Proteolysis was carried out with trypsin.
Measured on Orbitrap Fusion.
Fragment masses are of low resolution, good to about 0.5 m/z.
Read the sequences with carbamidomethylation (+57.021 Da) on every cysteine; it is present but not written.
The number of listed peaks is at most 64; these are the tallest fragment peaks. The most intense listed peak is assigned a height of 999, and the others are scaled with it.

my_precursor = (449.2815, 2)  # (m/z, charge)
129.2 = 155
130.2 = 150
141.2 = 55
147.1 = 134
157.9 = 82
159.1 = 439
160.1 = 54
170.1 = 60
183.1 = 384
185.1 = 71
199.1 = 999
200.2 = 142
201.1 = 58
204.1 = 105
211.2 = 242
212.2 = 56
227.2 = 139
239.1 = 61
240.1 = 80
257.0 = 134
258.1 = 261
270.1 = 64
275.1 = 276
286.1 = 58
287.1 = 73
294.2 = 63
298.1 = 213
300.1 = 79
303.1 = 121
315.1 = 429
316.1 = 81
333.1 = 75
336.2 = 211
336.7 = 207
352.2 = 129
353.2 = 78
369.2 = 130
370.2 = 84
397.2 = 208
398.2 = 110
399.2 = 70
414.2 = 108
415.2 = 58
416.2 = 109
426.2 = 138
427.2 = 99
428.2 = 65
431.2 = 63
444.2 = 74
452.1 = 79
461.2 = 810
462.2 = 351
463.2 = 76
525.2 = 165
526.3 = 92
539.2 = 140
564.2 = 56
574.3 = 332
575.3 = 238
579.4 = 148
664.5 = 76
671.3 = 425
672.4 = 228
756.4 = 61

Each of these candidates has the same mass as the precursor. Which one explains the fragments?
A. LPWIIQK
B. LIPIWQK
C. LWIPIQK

Choice B (LIPIWQK). How many b and y ions does each candidate match? 4 for A, 7 for B and 3 for C.

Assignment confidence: 99%
Matched peaks: y1 +K at 147.1, y2 +Q at 275.1, y3 +W at 461.2, y4 +I at 574.3, y5 +P at 671.3, y5++ at 336.2, b2 +LI at 227.2, y2-H2O at 257.0, y2-NH3 at 258.1, y3-NH3 at 444.2, a2 at 199.1, immonium W at 159.1, y5 13C at 672.4